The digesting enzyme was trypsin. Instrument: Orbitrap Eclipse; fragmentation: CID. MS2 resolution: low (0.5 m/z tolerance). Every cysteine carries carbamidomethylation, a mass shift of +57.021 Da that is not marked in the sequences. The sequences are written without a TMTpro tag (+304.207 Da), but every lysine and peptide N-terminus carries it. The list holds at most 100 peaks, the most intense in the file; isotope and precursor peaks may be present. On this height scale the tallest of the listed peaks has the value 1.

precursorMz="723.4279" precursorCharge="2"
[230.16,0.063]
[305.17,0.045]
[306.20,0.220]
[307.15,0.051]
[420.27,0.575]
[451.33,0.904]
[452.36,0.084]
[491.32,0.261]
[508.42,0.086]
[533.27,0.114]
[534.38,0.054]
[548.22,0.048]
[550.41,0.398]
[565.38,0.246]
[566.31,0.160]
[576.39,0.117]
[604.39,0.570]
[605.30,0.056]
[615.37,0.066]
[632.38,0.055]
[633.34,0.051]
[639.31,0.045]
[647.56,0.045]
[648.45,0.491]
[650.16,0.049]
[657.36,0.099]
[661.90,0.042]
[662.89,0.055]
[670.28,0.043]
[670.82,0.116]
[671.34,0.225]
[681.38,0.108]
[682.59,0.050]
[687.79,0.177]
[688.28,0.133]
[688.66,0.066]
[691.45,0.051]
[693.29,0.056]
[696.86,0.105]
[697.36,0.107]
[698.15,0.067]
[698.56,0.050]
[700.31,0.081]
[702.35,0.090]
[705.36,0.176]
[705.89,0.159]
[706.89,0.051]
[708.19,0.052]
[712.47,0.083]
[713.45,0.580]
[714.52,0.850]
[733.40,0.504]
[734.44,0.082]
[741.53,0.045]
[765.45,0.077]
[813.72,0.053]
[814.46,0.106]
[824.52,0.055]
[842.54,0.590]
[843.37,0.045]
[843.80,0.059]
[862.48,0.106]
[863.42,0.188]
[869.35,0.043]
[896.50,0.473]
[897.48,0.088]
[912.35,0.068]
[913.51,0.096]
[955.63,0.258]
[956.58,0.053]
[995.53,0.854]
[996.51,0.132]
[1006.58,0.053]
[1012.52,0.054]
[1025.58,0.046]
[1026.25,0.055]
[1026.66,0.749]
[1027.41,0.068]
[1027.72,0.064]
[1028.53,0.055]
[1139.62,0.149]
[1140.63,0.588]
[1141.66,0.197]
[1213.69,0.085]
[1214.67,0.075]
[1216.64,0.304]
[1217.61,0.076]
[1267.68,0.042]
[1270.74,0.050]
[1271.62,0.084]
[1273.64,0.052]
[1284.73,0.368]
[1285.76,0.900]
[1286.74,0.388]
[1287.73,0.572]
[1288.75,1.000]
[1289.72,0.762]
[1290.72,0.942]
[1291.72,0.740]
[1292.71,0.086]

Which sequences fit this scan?
DAIEYVK, confident

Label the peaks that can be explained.
| m/z | ion |
|---|---|
| 420.27 | b1 |
| 451.33 | y1 |
| 452.36 | y1 iso1 |
| 491.32 | b2 |
| 550.41 | y2 |
| 576.39 | a3 |
| 604.39 | b3 |
| 605.30 | b3 iso1 |
| 713.45 | y3 |
| 714.52 | prec-18^2 |
| 733.40 | b4 |
| 734.44 | b4 iso1 |
| 824.52 | y4-18 |
| 842.54 | y4 |
| 843.37 | y4 iso1 |
| 896.50 | b5 |
| 897.48 | b5 iso1 |
| 955.63 | y5 |
| 956.58 | y5 iso1 |
| 995.53 | b6 |
| 996.51 | b6 iso1 |
| 1026.66 | y6 |

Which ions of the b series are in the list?
b1, b2, b3, b4, b5 and b6.

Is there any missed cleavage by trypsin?
No missed sites.

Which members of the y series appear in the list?
y1, y2, y3, y4, y5 and y6.

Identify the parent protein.
Acetyl-coenzyme A carboxyl transferase alpha chain (KY5_5062c, A0A291QE44), residues 241 to 247.